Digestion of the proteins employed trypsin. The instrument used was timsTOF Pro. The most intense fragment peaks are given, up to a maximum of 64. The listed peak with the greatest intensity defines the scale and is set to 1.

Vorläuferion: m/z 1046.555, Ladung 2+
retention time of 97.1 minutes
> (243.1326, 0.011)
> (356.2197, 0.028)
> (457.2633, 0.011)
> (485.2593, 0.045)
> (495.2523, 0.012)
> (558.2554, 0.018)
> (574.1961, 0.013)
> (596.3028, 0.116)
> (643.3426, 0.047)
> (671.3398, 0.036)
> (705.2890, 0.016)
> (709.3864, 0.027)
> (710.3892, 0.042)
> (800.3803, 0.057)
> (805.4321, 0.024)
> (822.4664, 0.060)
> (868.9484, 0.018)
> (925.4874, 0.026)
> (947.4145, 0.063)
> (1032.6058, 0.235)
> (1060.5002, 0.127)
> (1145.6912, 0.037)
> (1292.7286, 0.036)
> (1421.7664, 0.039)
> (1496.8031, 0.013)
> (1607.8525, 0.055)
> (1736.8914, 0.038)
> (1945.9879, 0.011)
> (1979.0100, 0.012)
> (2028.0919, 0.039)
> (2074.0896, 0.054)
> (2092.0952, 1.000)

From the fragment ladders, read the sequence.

With m/z 1046.555 and charge 2+, the precursor has a neutral mass of 2091.095 Da.

In the y series, reading runs from the C-terminus and begins at water plus a proton (19.018):
y? 495.2523: +476.2345 = unidentified residues
y? 596.3028: +101.0505 = T
y? 709.3864: +113.0836 = L/I
y? 822.4664: +113.0800 = L/I
y? 1032.6058: +210.1394 = possibly L/I + P
y? 1145.6912: +113.0854 = L/I
y? 1292.7286: +147.0374 = M(+15.99)
y? 1421.7664: +129.0378 = E
y? 1607.8525: +186.0861 = W
y? 1736.8914: +129.0389 = E
y? 1979.0100: +242.1186 = possibly E + L/I, or K + N, or N + Q
From the last y ion to the whole peptide (MH+): 113.09 = L/I

Start at 1.007 (a proton) and follow the b series from the N-terminus:
b2 243.1326: +242.1253 = possibly E + L/I, or K + N
b3 356.2197: +113.0871 = L/I
b4 485.2593: +129.0396 = E
b5 671.3398: +186.0805 = W
b6 800.3803: +129.0405 = E
b7 947.4145: +147.0342 = M(+15.99)
b8 1060.5002: +113.0857 = L/I
b? 1496.8031: +436.3029 = unidentified residues
b? 1945.9879: +449.1848 = unidentified residues
MH+ less water exceeds the last b ion by 128.10, corresponding to K

b 243.1326 plus y 1979.0100 differs from the neutral mass plus two protons by 129.03 = E
b 1945.9879 plus y 495.2523 differs from the neutral mass plus two protons by 348.13 = unidentified residues

Combined: LELEWEM[Oxidation]L{210.1394}LLT{348.13}K. These steps give only the mass of each gap. Read L as L or I.

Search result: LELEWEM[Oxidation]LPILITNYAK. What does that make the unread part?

- PI: calculated 210.137, observed 210.1394
- NYA: calculated 348.143, observed 348.13
The peptide's calculated mass is 2091.096 Da.

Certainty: 99%
Matched peaks:
243.1326  b(2)
356.2197  b(3)
457.2633  a(4)
485.2593  b(4)
495.2523  y(4)
558.2554  internal ELEW
596.3028  y(5)
643.3426  a(5)
671.3398  b(5)
709.3864  y(6)
800.3803  b(6)
822.4664  y(7)
868.9484  y(14)++
925.4874  y(15)++
947.4145  b(7)
1032.6058  y(9)
1060.5002  b(8)
1145.6912  y(10)
1292.7286  y(11)
1421.7664  y(12)
1496.8031  b(12)
1607.8525  y(13)
1736.8914  y(14)
1945.9879  b(16)
1979.0100  y(16)
2092.0952  parent